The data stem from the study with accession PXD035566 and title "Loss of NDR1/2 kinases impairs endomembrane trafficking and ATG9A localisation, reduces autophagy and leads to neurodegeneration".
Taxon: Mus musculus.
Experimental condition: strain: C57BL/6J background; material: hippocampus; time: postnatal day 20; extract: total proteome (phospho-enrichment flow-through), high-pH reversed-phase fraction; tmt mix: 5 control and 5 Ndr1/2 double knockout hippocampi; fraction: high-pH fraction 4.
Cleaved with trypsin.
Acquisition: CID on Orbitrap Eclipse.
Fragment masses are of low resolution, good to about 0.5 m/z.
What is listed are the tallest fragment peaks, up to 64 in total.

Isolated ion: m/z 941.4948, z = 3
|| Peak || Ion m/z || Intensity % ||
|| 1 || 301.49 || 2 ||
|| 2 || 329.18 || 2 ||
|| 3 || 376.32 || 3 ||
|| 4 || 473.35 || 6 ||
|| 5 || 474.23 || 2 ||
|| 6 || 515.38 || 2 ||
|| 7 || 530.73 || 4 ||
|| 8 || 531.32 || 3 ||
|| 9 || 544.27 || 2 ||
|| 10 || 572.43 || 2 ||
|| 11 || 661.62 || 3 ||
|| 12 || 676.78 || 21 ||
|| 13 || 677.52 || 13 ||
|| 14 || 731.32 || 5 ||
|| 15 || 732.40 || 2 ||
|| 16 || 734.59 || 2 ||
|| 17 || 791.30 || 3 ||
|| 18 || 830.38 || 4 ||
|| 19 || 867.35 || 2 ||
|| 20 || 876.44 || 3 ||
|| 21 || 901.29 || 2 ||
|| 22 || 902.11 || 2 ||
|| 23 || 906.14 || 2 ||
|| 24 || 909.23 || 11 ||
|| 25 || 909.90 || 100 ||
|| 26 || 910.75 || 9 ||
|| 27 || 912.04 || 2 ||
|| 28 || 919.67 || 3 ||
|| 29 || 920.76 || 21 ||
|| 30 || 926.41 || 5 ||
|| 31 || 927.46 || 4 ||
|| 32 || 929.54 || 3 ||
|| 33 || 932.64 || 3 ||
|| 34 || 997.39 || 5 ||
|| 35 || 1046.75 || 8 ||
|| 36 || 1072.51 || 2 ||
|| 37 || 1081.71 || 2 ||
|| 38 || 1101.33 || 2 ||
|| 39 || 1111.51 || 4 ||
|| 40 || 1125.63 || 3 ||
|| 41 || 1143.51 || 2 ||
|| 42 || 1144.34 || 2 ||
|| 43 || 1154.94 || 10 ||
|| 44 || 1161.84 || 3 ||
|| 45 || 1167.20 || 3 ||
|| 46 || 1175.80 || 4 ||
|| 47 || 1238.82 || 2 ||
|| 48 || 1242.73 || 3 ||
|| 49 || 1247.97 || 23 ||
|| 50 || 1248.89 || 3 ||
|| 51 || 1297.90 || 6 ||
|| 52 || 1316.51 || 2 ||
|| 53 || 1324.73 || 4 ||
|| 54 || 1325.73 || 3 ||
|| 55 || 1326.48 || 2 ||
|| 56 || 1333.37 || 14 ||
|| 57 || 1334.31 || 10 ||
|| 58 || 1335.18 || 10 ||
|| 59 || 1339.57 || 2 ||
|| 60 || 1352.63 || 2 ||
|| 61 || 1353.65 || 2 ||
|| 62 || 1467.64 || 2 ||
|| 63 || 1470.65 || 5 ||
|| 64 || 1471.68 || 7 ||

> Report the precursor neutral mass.
2821.463 Da, from (m/z − 1.00728) × 3.

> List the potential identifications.
[TMT6plex]-VWSEVNQAVLDYENRESTPK[TMT6plex]
P(correct): 0.99

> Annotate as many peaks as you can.
y_1 376.32 | y_2 473.35 | y_7^2+ 530.73 | y_9 1352.63 | y_9^2+ 676.78 | y_10 1467.64 | y_16^2+ 1046.75 | y_18^2+ 1154.94 | y_19^2+ 1247.97 | b_1 329.18 | b_4 731.32 | b_5 830.38 | b_7 1072.51 | b_8 1143.51 | b_9 1242.73 | b_11 1470.65 | b_16^2+ 1081.71 | b_18^2+ 1175.80 | y_6-17 929.54 | b_6-18 926.41 | y_2 M+1 474.23 | b_4 M+1 732.40 | b_8 M+1 1144.34

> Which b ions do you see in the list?
b1, b4, b5, b7, b8, b9, b11, b16 and b18.

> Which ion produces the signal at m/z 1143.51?
Ion b_8 is the peak at m/z 1143.51: the first 8 residues (VWSEVNQA), charge 1+.